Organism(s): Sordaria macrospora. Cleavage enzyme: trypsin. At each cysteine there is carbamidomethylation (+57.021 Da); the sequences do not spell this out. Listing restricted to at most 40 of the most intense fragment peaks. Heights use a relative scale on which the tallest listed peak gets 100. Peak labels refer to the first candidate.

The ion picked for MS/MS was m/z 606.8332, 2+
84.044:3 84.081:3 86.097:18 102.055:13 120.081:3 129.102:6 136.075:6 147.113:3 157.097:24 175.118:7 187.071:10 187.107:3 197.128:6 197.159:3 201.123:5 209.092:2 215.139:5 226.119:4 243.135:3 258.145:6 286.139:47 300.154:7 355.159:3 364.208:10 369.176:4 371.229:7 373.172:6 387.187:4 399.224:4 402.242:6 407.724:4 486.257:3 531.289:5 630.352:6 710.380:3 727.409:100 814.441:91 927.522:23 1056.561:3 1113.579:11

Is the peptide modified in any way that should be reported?
The answer is no.

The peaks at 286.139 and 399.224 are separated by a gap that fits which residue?
Measured gap 113.085 versus residue mass 113.084: a match to leucine or isoleucine (L/I).

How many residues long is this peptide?
The peptide has 11 residues.

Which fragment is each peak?
175.118,y1+
402.242,y3+
531.289,y4+
630.352,y5+
727.409,y6+
364.208,y6++
814.441,y7+
407.724,y7++
927.522,y8+
1056.561,y9+
1113.579,y10+
157.097,b2+
286.139,b3+
399.224,b4+
486.257,b5+
710.380,y6-NH3+
129.102,a2+
258.145,a3+
371.229,a4+
187.071,int. GE
197.128,int. PV
201.123,int. IS
215.139,int. EI-CO
243.135,int. EI
300.154,int. GEI
387.187,int. GEIS
84.044,immonium E-H2O
86.097,immonium L/I
102.055,immonium E

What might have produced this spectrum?
1) VGEISPVEQVR, 0.99

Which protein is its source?
Peptidase A1 domain-containing protein (SMACR_07843, A0A8S8ZLD4), residues 474 to 484.

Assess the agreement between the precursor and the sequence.
m/z (calc) = 606.8328; error = +0.7 ppm.

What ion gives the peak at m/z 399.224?
m/z 399.224 is assigned as b4+, that is, the first 4 residues (VGEI), charge 1+.